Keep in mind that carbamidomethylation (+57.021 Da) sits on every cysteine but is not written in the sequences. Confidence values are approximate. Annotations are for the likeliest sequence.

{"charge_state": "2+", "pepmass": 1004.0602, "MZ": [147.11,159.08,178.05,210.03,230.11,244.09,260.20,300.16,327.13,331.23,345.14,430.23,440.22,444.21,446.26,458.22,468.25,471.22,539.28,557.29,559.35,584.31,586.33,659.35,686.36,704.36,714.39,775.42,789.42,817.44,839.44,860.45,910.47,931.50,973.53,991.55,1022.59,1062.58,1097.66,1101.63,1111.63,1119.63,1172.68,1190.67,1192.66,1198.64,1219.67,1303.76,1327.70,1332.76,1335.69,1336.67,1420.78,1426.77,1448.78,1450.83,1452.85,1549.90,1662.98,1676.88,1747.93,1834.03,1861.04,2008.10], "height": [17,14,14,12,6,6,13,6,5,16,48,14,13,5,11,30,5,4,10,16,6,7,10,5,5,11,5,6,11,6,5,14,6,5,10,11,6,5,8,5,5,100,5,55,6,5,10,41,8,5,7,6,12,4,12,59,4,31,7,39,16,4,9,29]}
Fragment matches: no ion series assigned
What it could be: no peptide assigned

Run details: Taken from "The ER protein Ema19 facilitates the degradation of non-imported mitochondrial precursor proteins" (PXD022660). Species listed for the study: Chlamydomonas reinhardtii and Saccharomyces cerevisiae. Sample conditions: material: cell lysate; medium: full medium with 2% glucose; extract: GFP-Trap co-immunoprecipitation, on-bead tryptic digest. Cleavage enzyme: trypsin. The mass spectrometer used for acquisition was Q Exactive HF. Where isotope peaks gave a fragment's charge, it was converted to its singly charged m/z.